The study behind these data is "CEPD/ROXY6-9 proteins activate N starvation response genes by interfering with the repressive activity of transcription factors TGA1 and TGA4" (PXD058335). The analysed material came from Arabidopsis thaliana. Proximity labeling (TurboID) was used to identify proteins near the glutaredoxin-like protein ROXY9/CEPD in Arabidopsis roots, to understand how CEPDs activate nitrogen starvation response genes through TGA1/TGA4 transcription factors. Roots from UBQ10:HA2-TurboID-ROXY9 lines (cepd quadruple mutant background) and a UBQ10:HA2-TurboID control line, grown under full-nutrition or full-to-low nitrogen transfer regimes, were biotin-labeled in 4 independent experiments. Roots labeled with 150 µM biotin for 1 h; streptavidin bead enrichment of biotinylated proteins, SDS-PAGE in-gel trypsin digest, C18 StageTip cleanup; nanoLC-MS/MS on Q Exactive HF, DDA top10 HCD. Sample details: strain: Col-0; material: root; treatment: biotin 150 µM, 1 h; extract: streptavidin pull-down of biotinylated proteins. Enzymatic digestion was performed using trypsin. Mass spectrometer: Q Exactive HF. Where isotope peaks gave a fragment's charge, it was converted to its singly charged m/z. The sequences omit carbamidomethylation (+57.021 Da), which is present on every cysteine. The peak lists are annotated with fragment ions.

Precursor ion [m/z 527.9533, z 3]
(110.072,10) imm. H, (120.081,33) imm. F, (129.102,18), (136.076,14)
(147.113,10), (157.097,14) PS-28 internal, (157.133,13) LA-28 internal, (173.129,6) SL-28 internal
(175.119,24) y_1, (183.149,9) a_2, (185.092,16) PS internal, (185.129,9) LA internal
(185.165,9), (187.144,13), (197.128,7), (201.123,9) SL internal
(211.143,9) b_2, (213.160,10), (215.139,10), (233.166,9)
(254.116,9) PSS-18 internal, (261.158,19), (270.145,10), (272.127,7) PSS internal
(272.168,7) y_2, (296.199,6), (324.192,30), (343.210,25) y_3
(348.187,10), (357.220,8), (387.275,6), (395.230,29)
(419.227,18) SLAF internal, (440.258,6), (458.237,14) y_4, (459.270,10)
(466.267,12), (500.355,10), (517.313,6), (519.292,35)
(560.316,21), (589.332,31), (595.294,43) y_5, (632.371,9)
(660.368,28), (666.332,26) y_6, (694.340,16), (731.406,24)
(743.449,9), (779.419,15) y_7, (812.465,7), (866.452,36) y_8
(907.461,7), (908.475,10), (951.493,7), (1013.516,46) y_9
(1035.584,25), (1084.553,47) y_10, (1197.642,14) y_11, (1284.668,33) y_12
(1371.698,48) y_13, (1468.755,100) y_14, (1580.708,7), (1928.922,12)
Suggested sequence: IPSSLAFSLAHDAPR (99%)
Modified residues: none; Calculated monoisotopic mass: 1580.8311 Da; Explained intensity: 56%; Bonds covered: 14 of 14; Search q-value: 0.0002; Precursor neutral mass: 1580.838 Da; Order not fixed by the main ion series: none